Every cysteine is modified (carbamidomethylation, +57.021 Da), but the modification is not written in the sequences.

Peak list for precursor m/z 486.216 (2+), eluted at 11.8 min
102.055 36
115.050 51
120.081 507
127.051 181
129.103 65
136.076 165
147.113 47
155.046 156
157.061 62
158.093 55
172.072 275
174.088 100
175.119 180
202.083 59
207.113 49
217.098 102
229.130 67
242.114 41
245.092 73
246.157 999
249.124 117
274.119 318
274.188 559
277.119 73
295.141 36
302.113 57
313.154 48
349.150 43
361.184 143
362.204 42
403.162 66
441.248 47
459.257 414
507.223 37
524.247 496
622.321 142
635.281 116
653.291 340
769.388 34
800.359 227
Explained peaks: 175.119 [y1 +R], 246.157 [y2 +A], 361.184 [y3 +D], 524.247 [y4 +Y], 653.291 [y5 +E], 800.359 [y6 +F], 172.072 [b2 +GN], 158.093 [y1-NH3], 229.130 [y2-NH3], 507.223 [y4-NH3], 635.281 [y5-H2O], 155.046 [b2-NH3], 302.113 [b3-NH3], 249.124 [int. FE-CO], 277.119 [int. FE], 102.055 [imm(E)], 120.081 [imm(F)], 136.076 [imm(Y)]
Peptide call: GNFEYDAR (confidence 0.99)
PTMs: none | Monoisotopic mass: 970.4145 Da | Explained intensity: 61% | Bonds covered: 6 of 7 | Measured neutral mass: 970.417 Da | Specificity: one end was not made by the enzyme | Residues the ladder does not order: G1-N2

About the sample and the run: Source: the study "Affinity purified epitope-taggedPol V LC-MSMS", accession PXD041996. Sample from Arabidopsis thaliana. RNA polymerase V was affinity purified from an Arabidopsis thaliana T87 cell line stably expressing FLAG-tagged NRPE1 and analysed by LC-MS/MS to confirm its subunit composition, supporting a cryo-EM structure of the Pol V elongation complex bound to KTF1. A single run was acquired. Sample conditions: strain: T87 cell line; material: cultured cells; genotype: stably expressing 3xFLAG-10xHis-NRPE1 and GFP; extract: anti-FLAG affinity purified Pol V complex; medium: JPL3 medium. Digestion: trypsin. Fragmentation was carried out by HCD, with Q Exactive as the instrument.